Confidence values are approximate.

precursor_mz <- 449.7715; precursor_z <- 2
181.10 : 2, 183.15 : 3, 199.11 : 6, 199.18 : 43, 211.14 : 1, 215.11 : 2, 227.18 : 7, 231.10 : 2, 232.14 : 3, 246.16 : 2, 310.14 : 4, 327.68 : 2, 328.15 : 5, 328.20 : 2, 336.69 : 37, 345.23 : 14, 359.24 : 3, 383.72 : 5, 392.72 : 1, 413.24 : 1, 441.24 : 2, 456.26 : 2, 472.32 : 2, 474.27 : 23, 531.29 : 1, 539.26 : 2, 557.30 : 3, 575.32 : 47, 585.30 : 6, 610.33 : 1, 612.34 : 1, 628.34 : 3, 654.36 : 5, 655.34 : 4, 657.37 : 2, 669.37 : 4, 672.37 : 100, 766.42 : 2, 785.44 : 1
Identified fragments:
672.37: y6
575.32: y5
199.18: a2
336.69: y6(2+)
474.27: y4
345.23: y3
227.18: b2
199.11: internal PT
654.36: y6-18
328.15: internal PTE
310.14: internal PTE-18
655.34: y6-17
232.14: y2
557.30: y5-18
183.15: internal IP-28
441.24: internal IPTE
181.10: internal PT-18
328.20: y3-17
456.26: y4-18
215.11: y2-17
327.68: y6-18(2+)
231.10: internal TE
211.14: internal IP
Ranked matches:
- IIPTELGR	99%
PTMs: none | Molecular formula: C40H71N11O12 | Intensity explained: 90% | Cleavages seen: 5 of 7 | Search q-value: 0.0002 | Protein's organism: Chlorobaculum tepidum | Observed mass: 897.528 Da | Order taken from the database: G7-R8

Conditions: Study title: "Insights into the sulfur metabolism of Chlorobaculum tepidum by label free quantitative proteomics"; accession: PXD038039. Sample organism: Chlorobaculum tepidum TLS. Sample details: material: extracellular sulfur globules; time: 40 hours post incubation. Peptides were produced with trypsin as the protease. The experiment used HCD for fragmentation.